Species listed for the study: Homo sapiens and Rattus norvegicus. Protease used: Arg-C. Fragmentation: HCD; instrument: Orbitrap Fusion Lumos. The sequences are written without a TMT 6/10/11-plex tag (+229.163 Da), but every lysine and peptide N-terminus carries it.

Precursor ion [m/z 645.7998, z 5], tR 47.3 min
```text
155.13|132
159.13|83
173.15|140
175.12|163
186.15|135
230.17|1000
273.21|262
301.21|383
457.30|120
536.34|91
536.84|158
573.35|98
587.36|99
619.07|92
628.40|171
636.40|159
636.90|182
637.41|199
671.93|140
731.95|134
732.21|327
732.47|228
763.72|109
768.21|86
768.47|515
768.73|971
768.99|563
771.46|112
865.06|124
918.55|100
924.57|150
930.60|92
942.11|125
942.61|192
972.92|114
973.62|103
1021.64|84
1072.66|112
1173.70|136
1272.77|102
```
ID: APSAKGTISAPGKVVTAAAQAKQR
Estimated confidence: 0.90
Chemical formula: C131[13C]16H254N36[15N]4O39
Calculated mass: 3223.9540 Da
Precursor mass error: +2.7 ppm
Explained intensity: 49%
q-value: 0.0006
Protein match: Treacle protein (TCOF1, Q13428)
Protein positions: 799-822
Measured neutral mass: 3223.963 Da
Ion assignments: 175.12 [y1], 1072.66 [y8], 536.84 [y8^2], 1173.70 [y9], 587.36 [y9^2], 1272.77 [y10], 636.90 [y10^2], 865.06 [y12^2], 942.11 [y14^2], 628.40 [y14^3], 771.46 [y19^3], 301.21 [b1], 457.30 [b5^2], 536.34 [b7^2], 636.40 [b9^2], 671.93 [b10^2], 273.21 [a1], 230.17 [whole tag], 637.41 [y10^2 13C], 942.61 [y14^2 13C]